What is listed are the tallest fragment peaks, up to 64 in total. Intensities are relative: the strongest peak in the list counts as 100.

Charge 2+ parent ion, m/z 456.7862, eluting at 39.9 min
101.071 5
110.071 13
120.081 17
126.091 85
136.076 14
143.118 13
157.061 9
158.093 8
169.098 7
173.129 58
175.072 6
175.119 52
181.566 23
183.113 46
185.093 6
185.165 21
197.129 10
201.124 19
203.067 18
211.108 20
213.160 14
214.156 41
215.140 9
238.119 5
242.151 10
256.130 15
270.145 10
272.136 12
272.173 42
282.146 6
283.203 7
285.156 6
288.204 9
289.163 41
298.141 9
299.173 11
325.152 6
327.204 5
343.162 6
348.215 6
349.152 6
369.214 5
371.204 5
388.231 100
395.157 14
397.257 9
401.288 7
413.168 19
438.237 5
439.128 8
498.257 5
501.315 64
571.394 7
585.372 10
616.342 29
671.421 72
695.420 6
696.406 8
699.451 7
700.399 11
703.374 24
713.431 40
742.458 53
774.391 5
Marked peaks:
175.119  y1 +R
501.315  y4 +NIV
671.421  y6 +GL
742.458  y7 +A
242.151  b2 +K(+42.01)A
299.173  b3 +G
158.093  y1-NH3
282.146  b3-NH3
143.118  a1
214.156  a2
285.156  int(GLN)
327.204  int(NIV)
126.091  imm K(ac)-NH3
Ranking:
- K(+42.01)AGLNIVR - 95%
Mods: acetylation on K1
Intensity explained: 34%
Precursor neutral mass: 911.558 Da

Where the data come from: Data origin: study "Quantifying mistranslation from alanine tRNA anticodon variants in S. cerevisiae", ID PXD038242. The analysed material came from Saccharomyces cerevisiae. enzyme=trypsin. Tandem mass spectra were obtained on Orbitrap Eclipse by means of HCD fragmentation.